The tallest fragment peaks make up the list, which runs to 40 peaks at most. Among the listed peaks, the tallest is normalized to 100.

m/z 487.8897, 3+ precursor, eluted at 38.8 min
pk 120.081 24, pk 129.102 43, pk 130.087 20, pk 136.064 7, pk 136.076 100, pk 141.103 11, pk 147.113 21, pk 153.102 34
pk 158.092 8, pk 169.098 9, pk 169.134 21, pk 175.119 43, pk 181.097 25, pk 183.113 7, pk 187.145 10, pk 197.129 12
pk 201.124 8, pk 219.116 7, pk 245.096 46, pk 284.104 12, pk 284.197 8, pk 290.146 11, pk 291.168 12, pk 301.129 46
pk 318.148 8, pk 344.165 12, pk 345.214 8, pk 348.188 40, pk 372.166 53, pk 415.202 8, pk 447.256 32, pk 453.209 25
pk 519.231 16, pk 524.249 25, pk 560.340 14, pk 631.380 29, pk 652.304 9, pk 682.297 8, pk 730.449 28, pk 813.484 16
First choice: YHAFYQQAYDR (99%)
Formula: C68H88N18O19
Theoretical neutral mass: 1460.6473 Da
Share of listed intensity explained: 42%
Bond coverage: 9 of 10
Protein: Protease 3 (ptrA, B4F2F8)
Protein's organism: Proteus mirabilis
Order not shown by the fragments: Y1-H2
Peak identities: 136.08 (imm Y) | 372.17 (b3) | 301.13 (b2) | 175.12 (y1) | 453.21 (y3) | 524.25 (y4) | 120.08 (imm F) | 519.23 (b4) | 290.15 (y2) | 652.30 (y5) | 158.09 (y1-NH3) | 682.30 (b5)

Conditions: The study covers Candida albicans and Proteus mirabilis HI4320. Conditions of this sample: strain: HI4320; medium: KBM cell culture medium; treatment: none (unconditioned medium); time: 5 h. For digestion, trypsin was used. The measurements were made on Q Exactive HF.